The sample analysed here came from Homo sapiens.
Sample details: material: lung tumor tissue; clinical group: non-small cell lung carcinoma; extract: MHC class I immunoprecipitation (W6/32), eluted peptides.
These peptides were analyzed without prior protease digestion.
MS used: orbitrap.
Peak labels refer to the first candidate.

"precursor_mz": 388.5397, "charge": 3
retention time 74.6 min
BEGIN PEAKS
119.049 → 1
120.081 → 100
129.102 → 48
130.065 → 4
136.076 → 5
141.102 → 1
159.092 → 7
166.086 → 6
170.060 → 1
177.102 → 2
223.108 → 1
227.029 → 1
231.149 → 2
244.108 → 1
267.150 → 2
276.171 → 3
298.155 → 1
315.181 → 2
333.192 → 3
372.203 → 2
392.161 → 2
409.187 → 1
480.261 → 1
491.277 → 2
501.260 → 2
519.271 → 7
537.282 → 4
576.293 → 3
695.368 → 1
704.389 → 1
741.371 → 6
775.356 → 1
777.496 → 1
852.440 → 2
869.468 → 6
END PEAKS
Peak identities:
120.081: Imm-F
159.092: Imm-W
166.086: y1
223.108: y2
244.108: int. WG
267.150: a2
276.171: int. FK
315.181: int. KW
333.192: int. FKG
372.203: int. KWG
409.187: y3
480.261: b4
519.271: y4-H2O
537.282: y4
741.371: y6
852.440: y7-NH3
869.468: y7
Candidate: FFKGFKWGF (99%)
Monoisotopic mass: 1162.5964 Da | Precursor error: +0.8 ppm | Intensity explained: 66% | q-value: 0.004 | Species: Homo sapiens